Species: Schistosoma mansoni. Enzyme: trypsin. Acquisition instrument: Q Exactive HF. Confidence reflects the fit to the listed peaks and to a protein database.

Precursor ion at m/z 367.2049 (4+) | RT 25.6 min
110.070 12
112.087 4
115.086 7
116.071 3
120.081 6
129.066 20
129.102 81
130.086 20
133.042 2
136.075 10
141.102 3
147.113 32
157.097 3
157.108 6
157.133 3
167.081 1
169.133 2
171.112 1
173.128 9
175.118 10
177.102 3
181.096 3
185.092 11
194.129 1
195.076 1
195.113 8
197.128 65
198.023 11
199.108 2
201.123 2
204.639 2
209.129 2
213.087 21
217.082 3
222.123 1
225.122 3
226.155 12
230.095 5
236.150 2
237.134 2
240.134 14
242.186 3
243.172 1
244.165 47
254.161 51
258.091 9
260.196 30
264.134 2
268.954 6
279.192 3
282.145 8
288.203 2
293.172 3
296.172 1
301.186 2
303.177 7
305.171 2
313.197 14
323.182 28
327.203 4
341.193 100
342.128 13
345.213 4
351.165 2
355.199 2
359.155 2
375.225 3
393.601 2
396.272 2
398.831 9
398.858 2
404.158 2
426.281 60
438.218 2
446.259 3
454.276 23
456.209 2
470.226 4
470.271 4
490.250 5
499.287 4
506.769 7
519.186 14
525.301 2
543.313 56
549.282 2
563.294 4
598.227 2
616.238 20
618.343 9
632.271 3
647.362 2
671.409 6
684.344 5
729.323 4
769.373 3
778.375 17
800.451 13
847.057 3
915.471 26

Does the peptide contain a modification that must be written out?
No, there is none to report.

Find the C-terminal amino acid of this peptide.
Lysine, written K.

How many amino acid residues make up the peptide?
The peptide has 13 residues.

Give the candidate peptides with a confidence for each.
1. RPSIPDEKPTTPK (very high)

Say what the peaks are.
imm(R-NH3) (112.09), y1-H2O (129.10), y1-NH3 (130.09), y1 (147.11), internal PS-CO (157.10), internal PS-H2O (167.08), internal PT-CO (171.11), internal SI-CO (173.13), internal PT-H2O (181.10), internal PS (185.09), internal PT (199.11), internal SI (201.12), internal PD (213.09), y2-H2O (226.16), b2-H2O (236.15), b2-NH3 (237.13), y2 (244.17), b2 (254.16), a3 (313.20), b3-H2O (323.18), y3-H2O (327.20), b3 (341.19), internal PDE (342.13), y3 (345.21), internal EKP (355.20), a4 (426.28), y4 (446.26), b4 (454.28), internal PDEK (470.23), y9^2+ (506.77), y5-H2O (525.30), y5 (543.31), y6 (671.41), b7-NH3 (778.38), y7 (800.45), y8 (915.47)

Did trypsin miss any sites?
There are none.

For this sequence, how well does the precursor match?
The mass error is -2.1 ppm, as the calculated m/z is 367.2057.

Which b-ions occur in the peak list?
b2, b3 and b4.